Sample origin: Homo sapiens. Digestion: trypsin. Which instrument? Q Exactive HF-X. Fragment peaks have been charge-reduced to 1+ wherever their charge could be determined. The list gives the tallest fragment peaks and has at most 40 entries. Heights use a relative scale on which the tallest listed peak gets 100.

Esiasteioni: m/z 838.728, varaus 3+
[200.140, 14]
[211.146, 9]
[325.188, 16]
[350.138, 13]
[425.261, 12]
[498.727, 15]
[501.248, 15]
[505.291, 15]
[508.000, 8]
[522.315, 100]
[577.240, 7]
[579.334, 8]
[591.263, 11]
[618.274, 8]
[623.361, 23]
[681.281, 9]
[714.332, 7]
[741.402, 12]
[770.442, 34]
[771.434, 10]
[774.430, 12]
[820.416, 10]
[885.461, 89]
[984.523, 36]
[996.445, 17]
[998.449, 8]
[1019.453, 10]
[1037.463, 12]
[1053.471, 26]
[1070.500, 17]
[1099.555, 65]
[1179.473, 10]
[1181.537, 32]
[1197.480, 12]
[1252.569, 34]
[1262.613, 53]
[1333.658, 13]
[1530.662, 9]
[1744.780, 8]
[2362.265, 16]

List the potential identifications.
VTYHPDGPEGQAYDVDFTPPFR[+6.0201]
Estimated probability: 99%
Could also be: none

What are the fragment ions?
{"350.138": "internal AYD", "425.261": "y3", "498.727": "b9²⁺", "501.248": "b4", "505.291": "y4-NH3", "522.315": "y4", "591.263": "b11²⁺", "618.274": "b12-NH3²⁺", "623.361": "y5", "770.442": "y6", "885.461": "y7", "984.523": "y8", "996.445": "b9", "1053.471": "b10", "1099.555": "y9", "1181.537": "b11", "1252.569": "b12", "1262.613": "y10", "1333.658": "y11", "1530.662": "b14"}

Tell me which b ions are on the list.
b4, b9, b10, b11, b12 and b14.

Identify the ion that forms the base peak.
m/z 522.315 is labelled y4, which refers to the last 4 residues (PPFR), charge 1+.

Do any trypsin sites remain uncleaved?
Missed cleavages: none.